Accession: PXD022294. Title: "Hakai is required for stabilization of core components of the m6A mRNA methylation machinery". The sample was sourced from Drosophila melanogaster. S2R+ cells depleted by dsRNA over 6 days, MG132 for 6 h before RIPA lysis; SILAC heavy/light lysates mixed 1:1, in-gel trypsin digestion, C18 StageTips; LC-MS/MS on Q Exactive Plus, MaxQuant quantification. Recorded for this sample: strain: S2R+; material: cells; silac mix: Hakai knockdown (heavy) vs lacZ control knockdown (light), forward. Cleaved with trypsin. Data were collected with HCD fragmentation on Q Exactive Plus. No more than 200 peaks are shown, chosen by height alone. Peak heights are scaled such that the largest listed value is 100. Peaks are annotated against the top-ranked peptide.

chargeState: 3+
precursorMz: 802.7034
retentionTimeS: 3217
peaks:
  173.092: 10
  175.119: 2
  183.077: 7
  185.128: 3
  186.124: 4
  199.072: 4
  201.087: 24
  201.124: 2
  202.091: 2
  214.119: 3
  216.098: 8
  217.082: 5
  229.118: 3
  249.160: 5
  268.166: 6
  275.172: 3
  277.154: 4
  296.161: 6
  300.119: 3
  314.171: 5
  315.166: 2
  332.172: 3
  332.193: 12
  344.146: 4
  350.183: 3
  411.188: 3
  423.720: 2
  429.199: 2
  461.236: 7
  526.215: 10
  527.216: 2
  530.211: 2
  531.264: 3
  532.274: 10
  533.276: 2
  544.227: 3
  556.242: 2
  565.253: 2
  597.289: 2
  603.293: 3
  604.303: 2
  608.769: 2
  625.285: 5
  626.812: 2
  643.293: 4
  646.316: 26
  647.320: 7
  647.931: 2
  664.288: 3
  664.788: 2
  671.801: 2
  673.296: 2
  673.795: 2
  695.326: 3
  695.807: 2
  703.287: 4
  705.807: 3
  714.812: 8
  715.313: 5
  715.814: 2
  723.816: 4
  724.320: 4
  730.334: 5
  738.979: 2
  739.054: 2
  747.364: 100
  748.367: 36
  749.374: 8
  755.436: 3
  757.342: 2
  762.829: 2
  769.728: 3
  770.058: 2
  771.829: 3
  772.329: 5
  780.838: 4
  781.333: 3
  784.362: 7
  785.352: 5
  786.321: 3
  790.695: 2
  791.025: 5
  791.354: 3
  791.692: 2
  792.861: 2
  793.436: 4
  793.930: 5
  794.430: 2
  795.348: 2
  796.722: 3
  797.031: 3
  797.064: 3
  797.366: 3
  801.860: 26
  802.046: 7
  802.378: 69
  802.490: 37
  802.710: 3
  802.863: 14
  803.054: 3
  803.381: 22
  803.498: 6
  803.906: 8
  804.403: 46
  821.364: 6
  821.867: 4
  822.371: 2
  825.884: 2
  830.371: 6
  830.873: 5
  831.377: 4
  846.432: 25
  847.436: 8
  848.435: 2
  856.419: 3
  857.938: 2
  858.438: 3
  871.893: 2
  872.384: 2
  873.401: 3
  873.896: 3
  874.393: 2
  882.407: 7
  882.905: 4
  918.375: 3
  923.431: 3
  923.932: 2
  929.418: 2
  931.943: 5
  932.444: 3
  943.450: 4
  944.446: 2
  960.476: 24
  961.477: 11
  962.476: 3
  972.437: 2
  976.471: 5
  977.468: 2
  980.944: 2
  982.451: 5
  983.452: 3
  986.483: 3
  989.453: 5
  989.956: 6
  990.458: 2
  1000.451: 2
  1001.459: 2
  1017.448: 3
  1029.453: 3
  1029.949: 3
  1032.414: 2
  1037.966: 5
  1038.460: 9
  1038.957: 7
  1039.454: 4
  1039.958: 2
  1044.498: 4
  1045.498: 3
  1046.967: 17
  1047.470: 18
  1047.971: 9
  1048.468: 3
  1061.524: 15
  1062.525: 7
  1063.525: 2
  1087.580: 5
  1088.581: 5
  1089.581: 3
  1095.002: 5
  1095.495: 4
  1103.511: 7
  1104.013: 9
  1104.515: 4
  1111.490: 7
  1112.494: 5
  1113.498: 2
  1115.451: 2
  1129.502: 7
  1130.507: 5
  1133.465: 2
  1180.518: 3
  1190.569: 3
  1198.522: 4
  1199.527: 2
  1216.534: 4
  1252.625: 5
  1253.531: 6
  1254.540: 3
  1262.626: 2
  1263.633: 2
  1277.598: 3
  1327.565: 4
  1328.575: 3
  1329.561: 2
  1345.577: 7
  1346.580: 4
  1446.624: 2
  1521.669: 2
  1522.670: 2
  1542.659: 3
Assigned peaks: 275.172 y3, 332.193 y4, 461.236 y5, 532.274 y6, 646.316 y7, 747.364 y8, 846.432 y9, 423.720 y9^2, 960.476 y10, 1061.524 y11, 531.264 y11^2, 1190.569 y12, 1277.598 y13, 1521.669 y15, 882.407 y17^2, 931.943 y18^2, 989.453 y19^2, 1046.967 y20^2, 1103.511 y21^2, 201.087 b2, 314.171 b3, 429.199 b4, 544.227 b5, 643.293 b6, 757.342 b7, 1000.451 b9, 1129.502 b10, 565.253 b10^2, 1216.534 b11, 608.769 b11^2, 1345.577 b12, 673.296 b12^2, 1446.624 b13, 723.816 b13^2, 780.838 b14^2, 830.371 b15^2, 1037.966 b19^2, 201.124 y2-NH3, 315.166 y4-NH3, 730.334 y8-NH3, 943.450 y10-NH3, 1044.498 y11-NH3, 873.401 y17-H2O^2, 923.431 y18-NH3^2, 980.944 y19-NH3^2, 1038.460 y20-NH3^2, 1095.002 y21-NH3^2, 183.077 b2-H2O, 296.161 b3-H2O, 411.188 b4-H2O, 526.215 b5-H2O, 625.285 b6-H2O, 982.451 b9-H2O, 1111.490 b10-H2O, 1198.522 b11-H2O, 1327.565 b12-H2O, 664.288 b12-H2O^2, 714.812 b13-H2O^2, 1542.659 b14-H2O, 771.829 b14-H2O^2, 772.329 b14-NH3^2, 821.364 b15-H2O^2, 871.893 b16-H2O^2, 1029.453 b19-NH3^2, 173.092 a2, 797.031 precursor-NH3^3, 185.128 AI internal, 186.124 VN-CO internal, 199.072 ES-H2O internal, 214.119 VN internal, 216.098 TN internal, 217.082 ES internal, 229.118 ID internal, 344.146 IDD internal, 202.091 b2 isotope, 527.216 b5-H2O isotope, 533.276 y6 isotope, 647.320 y7 isotope, 664.788 b12-H2O^2 isotope, 673.795 b12^2 isotope, 715.313 b13-H2O^2 isotope, 715.814 b13-H2O^2 2nd isotope, 724.320 b13^2 isotope, 748.367 y8 isotope, 749.374 y8 2nd isotope, 797.366 precursor-NH3^3 isotope, 821.867 b15-H2O^2 isotope, 822.371 b15-H2O^2 2nd isotope, 830.873 b15^2 isotope, 831.377 b15^2 2nd isotope, 847.436 y9 isotope, 848.435 y9 2nd isotope, 873.896 y17-H2O^2 isotope, 874.393 y17-H2O^2 2nd isotope, 882.905 y17^2 isotope, 923.932 y18-NH3^2 isotope, 932.444 y18^2 isotope, 944.446 y10-NH3 isotope, 961.477 y10 isotope, 962.476 y10 2nd isotope, 983.452 b9-H2O isotope, 989.956 y19^2 isotope, 990.458 y19^2 2nd isotope, 1001.459 b9 isotope, 1029.949 b19-NH3^2 isotope, 1038.957 y20-NH3^2 isotope, 1039.454 y20-NH3^2 2nd isotope, 1039.958 y20-NH3^2 3rd isotope, 1045.498 y11-NH3 isotope, 1047.470 y20^2 isotope, 1047.971 y20^2 2nd isotope, 1048.468 y20^2 3rd isotope, 1062.525 y11 isotope, 1063.525 y11 2nd isotope, 1095.495 y21-NH3^2 isotope, 1104.013 y21^2 isotope, 1104.515 y21^2 2nd isotope, 1112.494 b10-H2O isotope, 1113.498 b10-H2O 2nd isotope, 1130.507 b10 isotope, 1199.527 b11-H2O isotope, 1328.575 b12-H2O isotope, 1346.580 b12 isotope, 1522.670 y15 isotope
Suggested sequence: EAIDDVNKN(deam)ESETNVTNAEGGAK
How sure: low
Also possible: EAIDDVN(deam)KNESETNVTNAEGGAK - very low
Positional isomers that this scan does not fully resolve.
Neutral mass: 2405.088 Da